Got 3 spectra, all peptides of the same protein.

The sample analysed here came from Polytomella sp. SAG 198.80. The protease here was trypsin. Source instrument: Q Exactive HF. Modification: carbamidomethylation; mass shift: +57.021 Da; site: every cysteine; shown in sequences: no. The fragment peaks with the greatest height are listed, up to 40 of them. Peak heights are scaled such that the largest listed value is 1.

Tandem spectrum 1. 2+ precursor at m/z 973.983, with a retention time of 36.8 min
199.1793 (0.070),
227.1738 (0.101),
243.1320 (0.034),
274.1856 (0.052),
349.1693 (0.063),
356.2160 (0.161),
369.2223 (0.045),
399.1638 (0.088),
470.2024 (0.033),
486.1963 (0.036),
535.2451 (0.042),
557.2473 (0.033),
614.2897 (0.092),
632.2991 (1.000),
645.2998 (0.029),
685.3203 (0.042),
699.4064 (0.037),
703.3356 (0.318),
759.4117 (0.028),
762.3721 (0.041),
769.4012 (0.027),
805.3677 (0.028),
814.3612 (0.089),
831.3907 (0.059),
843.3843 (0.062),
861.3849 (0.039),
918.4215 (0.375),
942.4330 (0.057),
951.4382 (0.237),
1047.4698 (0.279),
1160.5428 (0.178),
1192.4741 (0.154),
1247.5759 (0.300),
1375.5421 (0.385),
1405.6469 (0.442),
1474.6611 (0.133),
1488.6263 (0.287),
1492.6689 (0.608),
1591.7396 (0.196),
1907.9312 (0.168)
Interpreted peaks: 349.1693 y3 +DSK, 535.2451 y4 +W, 632.2991 y5 +P, 703.3356 y6 +A, 831.3907 y7 +Q, 918.4215 y8 +S, 1047.4698 y9 +E, 1160.5428 y10 +L, 1247.5759 y11 +S, 1405.6469 y13 +GT, 1492.6689 y14 +S, 1591.7396 y15 +V, 227.1738 b2 +IL, 356.2160 b3 +E, 614.2897 y5-18, 685.3203 y6-18, 814.3612 y7-17, 1474.6611 y14-18, 769.4012 b8-18, 199.1793 a2, 243.1320 internal-LE, 399.1638 internal-PWD, 470.2024 internal-APWD, 486.1963 internal-PWDS
Proposed sequence: ILEVSGTSLESQAPWDSK
Estimated confidence: firm, 99%

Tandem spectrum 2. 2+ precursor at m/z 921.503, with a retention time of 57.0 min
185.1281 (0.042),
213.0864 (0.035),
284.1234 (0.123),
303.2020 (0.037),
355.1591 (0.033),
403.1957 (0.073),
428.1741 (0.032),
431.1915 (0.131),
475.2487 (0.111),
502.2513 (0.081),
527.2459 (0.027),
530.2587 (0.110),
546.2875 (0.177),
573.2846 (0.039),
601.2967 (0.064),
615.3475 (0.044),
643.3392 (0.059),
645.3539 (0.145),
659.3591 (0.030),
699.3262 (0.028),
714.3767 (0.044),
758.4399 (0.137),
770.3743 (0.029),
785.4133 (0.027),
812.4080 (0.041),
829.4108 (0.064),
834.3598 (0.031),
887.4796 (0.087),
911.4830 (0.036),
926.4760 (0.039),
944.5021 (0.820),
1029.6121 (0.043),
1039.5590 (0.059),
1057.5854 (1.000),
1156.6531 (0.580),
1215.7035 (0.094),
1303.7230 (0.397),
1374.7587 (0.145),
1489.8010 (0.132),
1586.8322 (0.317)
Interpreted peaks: 303.2020 y3 +GVK, 475.2487 y5 +GD, 546.2875 y6 +A, 645.3539 y7 +V, 758.4399 y8 +I, 887.4796 y9 +E, 944.5021 y10 +G, 1057.5854 y11 +L, 1156.6531 y12 +V, 1303.7230 y13 +F, 1374.7587 y14 +A, 1586.8322 y16 +PD, 185.1281 b2 +AI, 785.4133 b8, 213.0864 internal-PD, 284.1234 internal-APD, 355.1591 internal-APDA, 431.1915 internal-PDAF, 530.2587 internal-PDAFV, 643.3392 internal-PDAFVL
Proposed sequence: AIAPDAFVLGEIVAGDGVK
Estimated confidence: firm, 99%
Probable second peptide in the scan: VPTNDVSVVDLTVLLEK [z=2] - 527.2459 b5, 812.4080 b8, 911.4830 b9, 1029.6121 y9

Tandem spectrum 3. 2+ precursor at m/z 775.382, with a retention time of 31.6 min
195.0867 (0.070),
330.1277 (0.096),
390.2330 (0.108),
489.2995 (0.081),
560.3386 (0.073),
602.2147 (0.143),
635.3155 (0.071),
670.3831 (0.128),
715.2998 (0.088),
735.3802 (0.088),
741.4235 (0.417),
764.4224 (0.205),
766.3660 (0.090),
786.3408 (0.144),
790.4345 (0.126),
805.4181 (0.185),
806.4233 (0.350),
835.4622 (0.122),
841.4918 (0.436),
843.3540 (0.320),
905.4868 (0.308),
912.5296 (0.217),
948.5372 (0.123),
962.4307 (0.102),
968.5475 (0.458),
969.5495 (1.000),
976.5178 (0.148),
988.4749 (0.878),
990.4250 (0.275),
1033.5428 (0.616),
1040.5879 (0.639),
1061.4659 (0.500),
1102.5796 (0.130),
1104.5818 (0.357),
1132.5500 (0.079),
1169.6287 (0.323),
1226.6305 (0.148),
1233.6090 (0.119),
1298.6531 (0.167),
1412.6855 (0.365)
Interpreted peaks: 390.2330 y4, 489.2995 y5 +V, 560.3386 y6 +A, 764.4224 y8 +GF, 835.4622 y9 +A, 948.5372 y10 +L, 1226.6305 y12 +YD, 1412.6855 y14 +GE, 195.0867 b2 +HG, 602.2147 b5 +EYD, 715.2998 b6 +L, 786.3408 b7 +A, 843.3540 b8 +G, 990.4250 b9 +F, 1061.4659 b10 +A, 962.4307 a9, 766.3660 precursor-18(2+)
Proposed sequence: HGEYDLAGFAVGSVK
Estimated confidence: firm, 99%

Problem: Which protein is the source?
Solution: Phosphoribosylformylglycinamidine cyclo-ligase (PPAR00522_LOCUS17058, A0A7S0VJZ2, Polytomella parva).

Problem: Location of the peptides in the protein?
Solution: HGEYDLAGFAVGSVK (172-186), ILEVSGTSLESQAPWDSK (222-239), AIAPDAFVLGEIVAGDGVK (342-360).

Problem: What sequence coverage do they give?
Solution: Out of 362 residues, 52; that is 14%.